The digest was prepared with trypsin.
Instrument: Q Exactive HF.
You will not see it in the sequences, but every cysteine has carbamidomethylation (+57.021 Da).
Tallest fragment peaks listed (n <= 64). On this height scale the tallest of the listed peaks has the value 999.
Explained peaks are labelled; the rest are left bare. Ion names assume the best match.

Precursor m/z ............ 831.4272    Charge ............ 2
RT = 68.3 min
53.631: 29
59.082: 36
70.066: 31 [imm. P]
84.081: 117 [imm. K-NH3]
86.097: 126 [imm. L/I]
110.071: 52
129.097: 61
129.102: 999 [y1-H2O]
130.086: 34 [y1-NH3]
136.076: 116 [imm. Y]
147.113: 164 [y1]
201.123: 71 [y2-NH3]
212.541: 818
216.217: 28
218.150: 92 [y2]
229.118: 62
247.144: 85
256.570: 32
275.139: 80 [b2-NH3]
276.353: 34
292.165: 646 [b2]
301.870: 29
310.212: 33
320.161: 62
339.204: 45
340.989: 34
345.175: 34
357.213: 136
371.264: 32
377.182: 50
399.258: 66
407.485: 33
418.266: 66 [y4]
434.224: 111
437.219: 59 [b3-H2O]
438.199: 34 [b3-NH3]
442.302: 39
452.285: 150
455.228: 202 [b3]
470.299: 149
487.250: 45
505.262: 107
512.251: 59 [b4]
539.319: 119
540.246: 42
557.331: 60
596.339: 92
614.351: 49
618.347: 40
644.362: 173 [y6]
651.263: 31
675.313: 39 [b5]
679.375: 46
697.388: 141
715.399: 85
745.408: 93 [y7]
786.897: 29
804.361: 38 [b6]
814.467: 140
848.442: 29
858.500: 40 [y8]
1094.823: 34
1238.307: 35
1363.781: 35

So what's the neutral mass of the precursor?
Neutral mass: 1660.840 Da; formula: (m/z − 1.00728) × 2.

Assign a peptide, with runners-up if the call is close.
{"YKYGYEITPESLAK": "secure"}